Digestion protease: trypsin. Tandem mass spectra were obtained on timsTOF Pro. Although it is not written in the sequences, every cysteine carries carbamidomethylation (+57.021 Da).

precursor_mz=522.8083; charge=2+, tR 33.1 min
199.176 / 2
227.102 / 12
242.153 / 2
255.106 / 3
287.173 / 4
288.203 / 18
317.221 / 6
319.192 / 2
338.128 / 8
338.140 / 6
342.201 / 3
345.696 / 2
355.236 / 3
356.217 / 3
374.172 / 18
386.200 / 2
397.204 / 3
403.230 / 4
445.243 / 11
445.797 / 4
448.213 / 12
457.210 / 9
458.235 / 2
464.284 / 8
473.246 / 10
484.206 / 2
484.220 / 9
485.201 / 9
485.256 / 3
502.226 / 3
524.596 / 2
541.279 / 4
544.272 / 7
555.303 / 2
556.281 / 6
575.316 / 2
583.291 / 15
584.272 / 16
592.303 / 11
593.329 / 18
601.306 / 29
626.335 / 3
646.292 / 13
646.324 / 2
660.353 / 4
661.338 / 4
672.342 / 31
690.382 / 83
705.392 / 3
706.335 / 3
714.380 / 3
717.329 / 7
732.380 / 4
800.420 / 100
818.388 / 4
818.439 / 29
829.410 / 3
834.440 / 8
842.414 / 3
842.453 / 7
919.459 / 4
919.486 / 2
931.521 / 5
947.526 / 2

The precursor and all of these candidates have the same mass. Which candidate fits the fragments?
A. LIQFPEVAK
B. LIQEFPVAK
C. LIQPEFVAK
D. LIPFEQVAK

C, peptide LIQPEFVAK. The matched b and y ions number 6 for A, 6 for B, 8 for C and 3 for D.

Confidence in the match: 99%
Fragment assignments: 317.221 [y3], 464.284 [y4], 593.329 [y5], 690.382 [y6], 345.696 [y6^2], 818.439 [y7], 931.521 [y8], 355.236 [b3], 575.316 [y5-18], 800.420 [y7-18], 227.102 [internal PE], 374.172 [internal PEF], 502.226 [internal QPEF]